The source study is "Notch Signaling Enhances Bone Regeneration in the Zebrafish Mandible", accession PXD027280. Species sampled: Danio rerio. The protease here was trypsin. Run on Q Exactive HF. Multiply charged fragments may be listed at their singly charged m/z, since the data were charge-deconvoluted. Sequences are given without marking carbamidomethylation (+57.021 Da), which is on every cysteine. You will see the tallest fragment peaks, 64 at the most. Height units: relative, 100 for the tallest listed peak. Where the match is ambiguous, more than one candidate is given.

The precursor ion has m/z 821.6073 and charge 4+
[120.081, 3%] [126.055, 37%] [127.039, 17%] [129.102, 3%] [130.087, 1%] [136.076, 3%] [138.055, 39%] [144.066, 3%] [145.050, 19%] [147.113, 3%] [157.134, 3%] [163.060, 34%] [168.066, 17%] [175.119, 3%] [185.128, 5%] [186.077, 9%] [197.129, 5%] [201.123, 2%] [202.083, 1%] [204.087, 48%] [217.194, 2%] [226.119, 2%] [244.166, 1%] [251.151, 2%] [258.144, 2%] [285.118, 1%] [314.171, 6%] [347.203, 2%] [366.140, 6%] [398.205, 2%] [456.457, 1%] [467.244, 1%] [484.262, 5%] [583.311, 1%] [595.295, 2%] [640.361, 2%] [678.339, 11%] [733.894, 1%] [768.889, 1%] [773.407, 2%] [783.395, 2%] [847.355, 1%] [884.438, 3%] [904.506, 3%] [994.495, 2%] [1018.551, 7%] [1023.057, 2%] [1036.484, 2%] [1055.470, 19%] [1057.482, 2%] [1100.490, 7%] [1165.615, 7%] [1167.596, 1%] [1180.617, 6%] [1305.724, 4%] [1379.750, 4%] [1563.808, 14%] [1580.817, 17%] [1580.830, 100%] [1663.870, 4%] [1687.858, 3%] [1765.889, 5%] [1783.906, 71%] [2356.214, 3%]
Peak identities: 175.119 (y1); 347.203 (y3); 484.262 (y4); 678.339 (y6); 904.506 (y8); 1018.551 (y9); 1165.615 (y10); 583.311 (y10++); 1379.750 (y12); 733.894 (y13++); 202.083 (b2); 467.244 (y4-NH3); 773.407 (y7-H2O); 285.118 (b3-H2O); 398.205 (b4-H2O); 138.055 (HexNAc fragment); 144.066 (HexNAc fragment); 168.066 (HexNAc-2H2O); 186.077 (HexNAc-H2O); 204.087 (HexNAc); 366.140 (HexHexNAc); 1580.830 (Y0); 1783.906 (Y1); 120.081 (imm F)
Call: N[Glycan:HexNAc2Hex8]STLFNIIGHHTAR - 90%
Chemical formula: C133H215N25O70; Monoisotopic mass: 3282.4033 Da; Error: -1.0 ppm; Explained intensity: 58%; Source protein: Vitellogenin 5 precursor (vtg5, A0A8M1N6R0); Protein positions: 995-1008; Taxon: Danio rerio